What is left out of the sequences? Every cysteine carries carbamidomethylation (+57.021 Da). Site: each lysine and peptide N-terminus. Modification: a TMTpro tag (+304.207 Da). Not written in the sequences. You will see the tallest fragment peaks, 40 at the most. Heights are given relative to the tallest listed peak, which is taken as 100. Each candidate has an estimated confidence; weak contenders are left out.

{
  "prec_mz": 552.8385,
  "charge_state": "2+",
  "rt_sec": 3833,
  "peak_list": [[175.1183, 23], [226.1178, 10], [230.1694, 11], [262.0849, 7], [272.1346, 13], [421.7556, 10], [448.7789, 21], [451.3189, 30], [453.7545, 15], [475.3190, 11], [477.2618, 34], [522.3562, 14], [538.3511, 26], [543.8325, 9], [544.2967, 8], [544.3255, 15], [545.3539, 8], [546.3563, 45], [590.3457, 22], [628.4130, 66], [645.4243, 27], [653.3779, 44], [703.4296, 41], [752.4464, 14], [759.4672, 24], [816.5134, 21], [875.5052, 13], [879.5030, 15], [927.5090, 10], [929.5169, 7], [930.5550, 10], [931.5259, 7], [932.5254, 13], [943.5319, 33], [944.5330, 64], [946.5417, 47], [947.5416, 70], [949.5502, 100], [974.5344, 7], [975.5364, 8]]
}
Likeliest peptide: GDLLLNR (prob. 98%)
Mods: only the fixed ones | Precursor error: +0.1 ppm | Intensity explained: 26% | Backbone bonds with an ion: 5 of 6 | Source protein: 26S proteasome non-ATPase regulatory subunit 6 (PSMD6, Q15008) | Position in protein: 373-379 | Taxon: Homo sapiens | Observed mass: 1103.662 Da | Stretches of unproven order: G1-D2
Fragment annotation: y(1) = 175.1183, y(2)-NH3 = 272.1346, b(2) = 477.2618, prec-H2O 2+ = 543.8325, prec-NH3 2+ = 544.3255, b(3) = 590.3457, y(5) = 628.4130, b(4) = 703.4296, b(5) = 816.5134, b(6) = 930.5550

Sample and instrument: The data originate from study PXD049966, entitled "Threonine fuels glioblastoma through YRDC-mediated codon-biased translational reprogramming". Species: Homo sapiens. Conditions of this sample: strain: GSC456; material: glioblastoma stem cells; health: glioblastoma; fraction: 04. The digesting enzyme was trypsin. Acquisition details: instrument Orbitrap Fusion Lumos, fragmentation HCD.